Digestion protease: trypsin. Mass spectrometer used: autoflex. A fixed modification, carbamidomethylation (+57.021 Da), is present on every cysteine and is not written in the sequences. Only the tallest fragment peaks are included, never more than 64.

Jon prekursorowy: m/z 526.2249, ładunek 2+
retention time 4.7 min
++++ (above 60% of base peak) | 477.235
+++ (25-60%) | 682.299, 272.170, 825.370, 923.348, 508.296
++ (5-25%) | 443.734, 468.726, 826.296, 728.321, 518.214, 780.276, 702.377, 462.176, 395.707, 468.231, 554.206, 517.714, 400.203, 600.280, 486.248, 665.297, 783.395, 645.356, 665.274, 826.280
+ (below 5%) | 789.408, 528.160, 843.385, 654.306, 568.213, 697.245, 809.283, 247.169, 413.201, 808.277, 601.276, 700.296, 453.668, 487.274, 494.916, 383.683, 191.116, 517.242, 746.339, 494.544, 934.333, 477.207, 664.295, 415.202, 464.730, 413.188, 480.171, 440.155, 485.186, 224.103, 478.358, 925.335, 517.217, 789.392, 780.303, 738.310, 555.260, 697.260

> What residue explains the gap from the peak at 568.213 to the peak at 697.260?
gap=129.047; residue=glutamate (E); residue mass=129.043

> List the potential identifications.
1. KPEEES(ph)PR, 99%

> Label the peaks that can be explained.
272.170: y2
413.188: y7-98(2+)
453.668: y7-17(2+)
462.176: y7(2+)
477.235: prec-98(2+)
485.186: int PEEE
517.217: prec-18(2+)
517.714: prec-17(2+)
568.213: y4
682.299: b6-98
697.260: y5
728.321: y6-98
780.276: b6
808.277: y6-18
809.283: y6-17
825.370: y7-98
826.296: y6
923.348: y7

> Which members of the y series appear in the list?
y2, y4, y5, y6 and y7.

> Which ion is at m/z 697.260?
mz=697.260; ion=y5; description=the last 5 residues (EESPR), charge 1+

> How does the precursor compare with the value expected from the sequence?
Calculated m/z: 526.2264; error: -2.9 ppm.